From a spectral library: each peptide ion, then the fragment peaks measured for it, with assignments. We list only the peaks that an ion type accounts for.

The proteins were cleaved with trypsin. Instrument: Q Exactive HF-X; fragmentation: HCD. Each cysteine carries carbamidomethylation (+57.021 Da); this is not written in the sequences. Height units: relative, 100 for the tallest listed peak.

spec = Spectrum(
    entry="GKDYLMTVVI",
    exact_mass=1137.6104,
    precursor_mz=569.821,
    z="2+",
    mz=np.array([104.055, 132.104, 173.131, 186.126, 201.126, 231.174, 392.187, 577.306, 708.349, 791.386, 809.396, 838.486, 890.455, 908.465, 990.518, 1007.533]),
    intensity=np.array([23, 84, 50, 13, 43, 100, 19, 18, 31, 42, 39, 24, 34, 70, 11, 17]),
    ion=["imm(M)", "y1", "internal-TV-CO", "b2", "internal-TV", "y2", "internal-DYL", "b5", "b6", "b7-H2O", "b7", "y7", "b8-H2O", "b8", "b9-NH3", "b9"]
)
Certainty: very strong, 99%